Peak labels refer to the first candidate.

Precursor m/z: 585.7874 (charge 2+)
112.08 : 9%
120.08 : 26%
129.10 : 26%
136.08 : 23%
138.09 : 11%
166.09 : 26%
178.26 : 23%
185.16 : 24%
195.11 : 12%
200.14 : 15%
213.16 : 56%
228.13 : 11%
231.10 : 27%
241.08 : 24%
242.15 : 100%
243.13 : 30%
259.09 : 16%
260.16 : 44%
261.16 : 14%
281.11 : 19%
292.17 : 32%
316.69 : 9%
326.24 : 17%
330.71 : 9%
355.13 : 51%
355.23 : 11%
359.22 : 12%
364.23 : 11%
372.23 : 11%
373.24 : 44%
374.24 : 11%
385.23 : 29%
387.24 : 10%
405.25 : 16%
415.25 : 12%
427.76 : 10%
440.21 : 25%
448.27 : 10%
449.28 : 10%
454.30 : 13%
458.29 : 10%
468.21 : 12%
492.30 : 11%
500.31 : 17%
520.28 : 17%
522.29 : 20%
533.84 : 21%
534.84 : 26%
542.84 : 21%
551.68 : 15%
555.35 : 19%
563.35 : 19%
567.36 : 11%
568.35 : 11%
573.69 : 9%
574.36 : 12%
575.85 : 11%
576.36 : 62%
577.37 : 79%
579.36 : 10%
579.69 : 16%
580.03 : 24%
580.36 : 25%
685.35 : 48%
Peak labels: 166.09 is y1 +F; 281.11 is y2 +D; 522.29 is y4 +KI; 685.35 is y5 +Y; 259.09 is b2 +EE; 241.08 is b2-H2O; 355.13 is b3-H2O; 468.21 is b4-H2O; 231.10 is a2; 405.25 is internal IYK; 520.28 is internal YKID; 120.08 is Imm-F; 136.08 is Imm-Y
Suggested sequence: EENIYKIDF
Assignment confidence: 99%
Formula: C54H79N11O18; Error: -0.2 ppm; Backbone bonds with an ion: 5 of 8; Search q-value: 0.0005; Source protein: Protein unc-119 homolog A (UNC119, Q13432); Protein positions: 80-88; Observed mass: 1169.560 Da

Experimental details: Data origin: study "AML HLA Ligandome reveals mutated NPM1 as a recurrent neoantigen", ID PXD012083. The sample was obtained from Homo sapiens. Experimental condition: clinical group: acute myeloid leukemia; extract: HLA-bound peptides (immunoprecipitation). The analysis was done without digesting the sample with a protease. Fragmentation type: HCD.